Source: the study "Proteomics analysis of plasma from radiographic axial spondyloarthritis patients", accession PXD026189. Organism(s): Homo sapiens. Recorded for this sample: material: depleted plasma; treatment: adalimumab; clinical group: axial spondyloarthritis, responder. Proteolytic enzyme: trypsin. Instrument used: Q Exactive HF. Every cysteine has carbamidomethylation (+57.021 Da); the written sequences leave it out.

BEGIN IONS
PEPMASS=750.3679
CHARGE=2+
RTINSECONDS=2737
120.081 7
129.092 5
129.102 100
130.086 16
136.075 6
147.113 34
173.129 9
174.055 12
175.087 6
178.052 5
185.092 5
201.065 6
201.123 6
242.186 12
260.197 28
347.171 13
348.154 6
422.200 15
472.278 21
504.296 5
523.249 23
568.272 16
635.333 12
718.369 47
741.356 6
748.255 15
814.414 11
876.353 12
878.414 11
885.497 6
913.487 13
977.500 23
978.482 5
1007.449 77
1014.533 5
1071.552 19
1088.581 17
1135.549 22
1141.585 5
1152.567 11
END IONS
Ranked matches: {"IDRFM[Oxidation]QAVTGW[Dioxidation]K": 0.40, "none of these": 0.60}
Measured neutral mass: 1498.721 Da
Annotation: 120.081: Imm-F, 129.102: y1-H2O, 130.086: y1-NH3, 147.113: y1, 201.123: a2, 347.171: y2-H2O, 348.154: y2-NH3, 422.200: y3, 523.249: y4, 568.272: b10++, 718.369: precursor-CH4SO++, 741.356: precursor-H2O++, 814.414: b7-CH4SO, 878.414: b7, 913.487: b8-CH4SO, 1014.533: b9-CH4SO, 1071.552: b10-CH4SO, 1135.549: b10